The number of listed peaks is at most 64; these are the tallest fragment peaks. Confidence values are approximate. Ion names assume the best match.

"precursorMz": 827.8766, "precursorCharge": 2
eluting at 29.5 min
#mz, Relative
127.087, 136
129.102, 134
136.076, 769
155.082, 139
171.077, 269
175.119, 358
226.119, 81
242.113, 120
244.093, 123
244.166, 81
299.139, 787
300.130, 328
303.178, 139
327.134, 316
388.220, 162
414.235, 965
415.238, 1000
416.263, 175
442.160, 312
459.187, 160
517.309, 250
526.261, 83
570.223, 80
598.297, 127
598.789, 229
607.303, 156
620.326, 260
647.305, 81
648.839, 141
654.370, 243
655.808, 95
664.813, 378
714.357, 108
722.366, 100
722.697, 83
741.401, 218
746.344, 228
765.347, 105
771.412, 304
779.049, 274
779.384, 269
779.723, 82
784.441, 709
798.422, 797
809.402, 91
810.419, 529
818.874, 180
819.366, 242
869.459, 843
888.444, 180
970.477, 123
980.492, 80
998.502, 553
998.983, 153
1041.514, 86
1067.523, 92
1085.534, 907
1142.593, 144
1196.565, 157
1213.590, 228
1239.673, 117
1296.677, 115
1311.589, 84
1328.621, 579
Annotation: [(136.076, "imm. Y"), (175.119, "y1"), (244.093, "int N[Deamidated]Q"), (299.139, "a2"), (303.178, "y2"), (327.134, "b2"), (416.263, "y3"), (442.160, "b3"), (517.309, "y4"), (570.223, "b4"), (598.297, "y11-18^2+"), (598.789, "y11-17^2+"), (607.303, "y11^2+"), (654.370, "y5"), (655.808, "y12-18^2+"), (664.813, "y12^2+"), (741.401, "y6"), (746.344, "y13^2+"), (798.422, "y7"), (818.874, "prec-18^2+"), (819.366, "prec-17^2+"), (869.459, "y8"), (980.492, "y9-18"), (998.502, "y9"), (1067.523, "y10-18"), (1085.534, "y10"), (1196.565, "y11-17"), (1213.590, "y11"), (1311.589, "y12-17"), (1328.621, "y12")]
Peptide: YYN[Deamidated]QSEAGSHTIQR
Confidence: secure
Molecular formula: C70H103N21O26 | Error: +0.2 ppm | Matched intensity: 56% | Bond coverage: 13 of 13 | Order not shown by the fragments: none

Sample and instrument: Material from Homo sapiens was analysed. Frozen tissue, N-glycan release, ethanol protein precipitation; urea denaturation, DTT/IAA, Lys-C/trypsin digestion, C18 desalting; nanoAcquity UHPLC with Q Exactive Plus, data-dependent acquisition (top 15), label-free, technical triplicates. Recorded for this sample: material: lung tissue; clinical group: lung adenocarcinoma tumor; method: nanoLC-MS/MS, Q Exactive Plus, data-dependent, label-free. Fragmentation method: HCD.